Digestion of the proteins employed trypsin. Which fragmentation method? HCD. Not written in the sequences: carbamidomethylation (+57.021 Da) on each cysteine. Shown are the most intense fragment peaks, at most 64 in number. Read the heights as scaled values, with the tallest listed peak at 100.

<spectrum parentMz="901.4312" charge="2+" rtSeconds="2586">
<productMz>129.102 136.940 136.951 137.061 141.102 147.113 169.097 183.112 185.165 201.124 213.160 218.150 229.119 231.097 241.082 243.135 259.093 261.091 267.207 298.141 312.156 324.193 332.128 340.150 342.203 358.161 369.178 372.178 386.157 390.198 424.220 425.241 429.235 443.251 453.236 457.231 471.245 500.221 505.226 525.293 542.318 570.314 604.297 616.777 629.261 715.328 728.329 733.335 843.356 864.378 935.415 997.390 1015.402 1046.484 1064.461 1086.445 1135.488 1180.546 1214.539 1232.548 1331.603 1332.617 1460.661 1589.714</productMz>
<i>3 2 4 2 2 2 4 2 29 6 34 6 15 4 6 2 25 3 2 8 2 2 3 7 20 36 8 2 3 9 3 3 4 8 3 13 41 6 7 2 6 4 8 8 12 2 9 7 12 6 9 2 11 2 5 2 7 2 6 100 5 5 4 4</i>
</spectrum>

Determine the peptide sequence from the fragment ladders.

With m/z 901.4312 and charge 2+, the precursor has a neutral mass of 1800.848 Da.

y ions: C-terminus first, starting mass water plus a proton (19.018):
y1 147.113: +128.095 = K
y2 218.150: +71.037 = A
y4 390.198: +172.048 = a gap that could be D + G
y5 505.226: +115.028 = D
y6 604.297: +99.071 = V
y7 733.335: +129.038 = E
y8 864.378: +131.043 = M
y9 935.415: +71.037 = A
y10 1064.461: +129.046 = E
y11 1135.488: +71.027 = A
y12 1232.548: +97.060 = P
y14 1460.661: +228.113 = a gap that could be D + L/I, or E + V, or M + P
y15 1589.714: +129.053 = E
The whole peptide (MH+) lies 212.14 above the last y ion, matching a gap that could be L/I + V

In the b series, reading runs from the N-terminus and begins at a proton (1.007):
b2 213.160: +212.153 = a gap that could be L/I + V
b3 342.203: +129.043 = E
b4 471.245: +129.042 = E
b5 570.314: +99.069 = V

What the steps support is {212.153}EEVPAEAMEVD{172.048}AK; they leave the rest open.

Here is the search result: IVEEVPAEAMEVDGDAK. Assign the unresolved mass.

Gap 212.153 -> IV (212.152)
Gap 172.048 -> GD (172.048)
The peptide's calculated mass is 1800.845 Da.

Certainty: 0.99
Annotated peaks: y1-H2O = 129.102, int PA-CO = 141.102, y1 = 147.113, int PA = 169.097, a2 = 185.165, y2-NH3 = 201.124, b2 = 213.160, y2 = 218.150, int VE = 229.119, int EE-CO = 231.097, int EE-H2O = 241.082, int EE = 259.093, int ME = 261.091, int PAE = 298.141, b3-H2O = 324.193, int EAM = 332.128, int VEE-H2O = 340.150, b3 = 342.203, int VEE = 358.161, int PAEA = 369.178, y4 = 390.198, a4 = 443.251, b4-H2O = 453.236, int VEEV = 457.231, b4 = 471.245, int PAEAM = 500.221, y5 = 505.226, a5 = 542.318, b5 = 570.314, y6 = 604.297, y12^2 = 616.777, int PAEAME = 629.261, y7-H2O = 715.328, y7 = 733.335, y8 = 864.378, y9 = 935.415, y10 = 1064.461, y11 = 1135.488, y12-H2O = 1214.539, y12 = 1232.548, y14 = 1460.661, y15 = 1589.714